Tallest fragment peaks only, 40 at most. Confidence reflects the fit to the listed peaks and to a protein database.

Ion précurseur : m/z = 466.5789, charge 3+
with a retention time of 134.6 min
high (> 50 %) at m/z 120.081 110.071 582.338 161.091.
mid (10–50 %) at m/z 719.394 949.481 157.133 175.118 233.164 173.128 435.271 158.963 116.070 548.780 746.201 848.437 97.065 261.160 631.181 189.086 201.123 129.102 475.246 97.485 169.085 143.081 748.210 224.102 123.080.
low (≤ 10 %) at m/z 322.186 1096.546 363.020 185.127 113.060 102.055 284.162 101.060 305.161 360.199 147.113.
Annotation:
102.055 → imm(E)
110.071 → imm(H)
120.081 → imm(F)
161.091 → a2
173.128 → SL-CO internal
175.118 → y1
189.086 → b2
201.123 → SL internal
233.164 → LF-CO internal
261.160 → LF internal
284.162 → b3-H2O
305.161 → y2-NH3
322.186 → y2
360.199 → y5^2+
435.271 → y3
475.246 → y7^2+
548.780 → y8^2+
582.338 → y4
719.394 → y5
848.437 → y6
949.481 → y7
1096.546 → y8
Ranked matches:
- TSLFTEHFIFR - 99%
PTMs: none
Monoisotopic mass: 1396.7139 Da
Matched intensity: 68%
Taxon: Saccharomyces cerevisiae
Observed mass: 1396.715 Da
Residues the ladder does not order: T1-S2

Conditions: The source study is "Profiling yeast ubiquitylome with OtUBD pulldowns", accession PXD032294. Species sampled: Saccharomyces cerevisiae. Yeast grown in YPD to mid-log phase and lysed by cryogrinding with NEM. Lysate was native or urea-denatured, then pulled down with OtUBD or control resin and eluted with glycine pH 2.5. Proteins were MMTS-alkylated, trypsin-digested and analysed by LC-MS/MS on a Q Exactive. Sample details: material: whole cell lysate, affinity pulldown eluate; medium: YPD; time: mid-exponential phase. Protease for the digest: trypsin. Spectra from Q Exactive.